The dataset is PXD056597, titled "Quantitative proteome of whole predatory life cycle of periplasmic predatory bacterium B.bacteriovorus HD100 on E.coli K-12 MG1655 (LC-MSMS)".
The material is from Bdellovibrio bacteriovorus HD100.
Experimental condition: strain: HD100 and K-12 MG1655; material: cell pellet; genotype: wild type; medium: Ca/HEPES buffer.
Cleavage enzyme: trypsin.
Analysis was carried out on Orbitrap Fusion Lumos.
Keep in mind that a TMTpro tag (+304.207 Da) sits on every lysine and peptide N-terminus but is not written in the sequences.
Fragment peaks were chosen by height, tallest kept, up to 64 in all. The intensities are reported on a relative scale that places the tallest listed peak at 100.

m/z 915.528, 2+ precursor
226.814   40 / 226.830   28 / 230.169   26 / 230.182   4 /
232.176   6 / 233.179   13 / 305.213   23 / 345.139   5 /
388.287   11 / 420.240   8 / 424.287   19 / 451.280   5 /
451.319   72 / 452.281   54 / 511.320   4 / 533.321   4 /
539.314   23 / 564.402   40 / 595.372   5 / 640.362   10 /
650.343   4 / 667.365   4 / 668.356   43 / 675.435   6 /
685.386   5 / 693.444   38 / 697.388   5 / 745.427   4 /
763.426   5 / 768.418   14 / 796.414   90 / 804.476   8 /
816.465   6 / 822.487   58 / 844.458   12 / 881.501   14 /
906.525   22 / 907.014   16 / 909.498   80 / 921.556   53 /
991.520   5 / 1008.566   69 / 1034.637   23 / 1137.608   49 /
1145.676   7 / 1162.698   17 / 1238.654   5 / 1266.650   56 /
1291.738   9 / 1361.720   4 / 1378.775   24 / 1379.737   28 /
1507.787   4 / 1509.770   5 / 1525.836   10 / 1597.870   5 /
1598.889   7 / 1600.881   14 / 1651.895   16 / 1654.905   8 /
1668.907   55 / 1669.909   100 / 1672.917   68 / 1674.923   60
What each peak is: intact tag 305.213 | SEQ internal 345.139 | a1 424.287 | y1 451.319 | b1 452.281 | a2 511.320 | b2 539.314 | y2 564.402 | a3 640.362 | b3-H2O 650.343 | b3 668.356 | y3-H2O 675.435 | y3 693.444 | a4 768.418 | b4 796.414 | y4-H2O 804.476 | y4 822.487 | a5 881.501 | precursor-H2O++ 906.525 | precursor-NH3++ 907.014 | b5 909.498 | y5 921.556 | b6 1008.566 | y6 1034.637 | b7 1137.608 | y7-NH3 1145.676 | y7 1162.698 | a8 1238.654 | b8 1266.650 | y8 1291.738 | b9-H2O 1361.720 | y9 1378.775 | b9 1379.737
Interpretation: FSEQIVEELK
Estimated confidence: near certain
Other candidates: nothing close
Mods: only the fixed ones
Calculated mass: 1829.0432 Da
Matched intensity: 64%
Backbone bonds with an ion: 9 of 9
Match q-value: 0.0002
Protein match: Acriflavin resistance protein (acrF, Q6MPG6)
Taxon: Bdellovibrio bacteriovorus
Residues whose order the peaks leave open: none